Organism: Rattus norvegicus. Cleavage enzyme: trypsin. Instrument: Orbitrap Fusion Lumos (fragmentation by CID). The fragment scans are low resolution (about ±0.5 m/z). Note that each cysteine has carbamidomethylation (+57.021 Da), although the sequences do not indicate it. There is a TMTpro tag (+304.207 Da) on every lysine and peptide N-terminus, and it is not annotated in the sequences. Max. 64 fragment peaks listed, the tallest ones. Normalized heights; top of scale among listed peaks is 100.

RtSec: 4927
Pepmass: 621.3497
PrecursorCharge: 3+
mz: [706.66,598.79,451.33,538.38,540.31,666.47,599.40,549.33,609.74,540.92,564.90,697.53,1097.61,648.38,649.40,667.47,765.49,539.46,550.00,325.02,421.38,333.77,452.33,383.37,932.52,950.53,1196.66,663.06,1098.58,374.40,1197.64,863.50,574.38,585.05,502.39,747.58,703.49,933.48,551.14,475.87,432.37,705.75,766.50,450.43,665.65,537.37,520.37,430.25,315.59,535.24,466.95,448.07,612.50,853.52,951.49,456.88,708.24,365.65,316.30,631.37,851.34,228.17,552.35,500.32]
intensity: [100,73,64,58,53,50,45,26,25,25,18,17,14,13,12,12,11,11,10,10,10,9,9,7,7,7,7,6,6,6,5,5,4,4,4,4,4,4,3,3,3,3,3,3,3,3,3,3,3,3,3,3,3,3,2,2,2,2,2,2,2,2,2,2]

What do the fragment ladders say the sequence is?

Neutral mass 1861.027 Da (precursor m/z 621.3497, 3+).

Stepping through the y ions from the C-terminus, beginning from water plus a proton (19.018):
y1 451.33: +432.31 = K(+304.21)
y2 538.38: +87.05 = S
y3 666.47: +128.09 = Q
y4 765.49: +99.02 = V
The gap from the last y ion to the whole peptide (MH+) is 1096.54, which corresponds to a gap (residues unknown)

b ions, from the N-terminus, starting at a proton (1.007):
b(n) 574.38: +573.37 = a gap that fits L/I + R, after taking off the terminal +304.21 (order open)
b(n) 703.49: +129.11 = E
b(n) 863.50: +160.01 = C(+57.02)
b(n) 950.53: +87.03 = S
b(n) 1097.61: +147.08 = F
b(n) 1196.66: +99.05 = V
Beyond the last b ion, up to the whole peptide (MH+, less water): 647.36 = a gap (residues unknown)

From these steps alone: <573.37>ECSFVQSK.

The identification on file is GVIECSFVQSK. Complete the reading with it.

573.37 = [TMTpro]-GVI (calculated 573.381)
Total: 1861.026 Da calculated, 1861.027 Da from the precursor.

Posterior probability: 0.99
Fragment ions:
451.33 → y1 +K
538.38 → y2 +S
666.47 → y3 +Q
333.77 → y3++
765.49 → y4 +V
383.37 → y4++
456.88 → y5++ +F
500.32 → y6++ +S
574.38 → b3 +GVI
703.49 → b4 +E
863.50 → b5 +C
432.37 → b5++
950.53 → b6 +S
475.87 → b6++
1097.61 → b7 +F
549.33 → b7++
1196.66 → b8 +V
598.79 → b8++
663.06 → b9++ +Q
706.66 → b10++ +S
520.37 → y2-H2O
648.38 → y3-H2O
747.58 → y4-H2O
932.52 → b6-H2O
540.31 → b7-H2O++
697.53 → b10-H2O++
452.33 → y1 13C
539.46 → y2 13C
667.47 → y3 13C
766.50 → y4 13C
933.48 → b6-H2O 13C
951.49 → b6 13C
1098.58 → b7 13C
1197.64 → b8 13C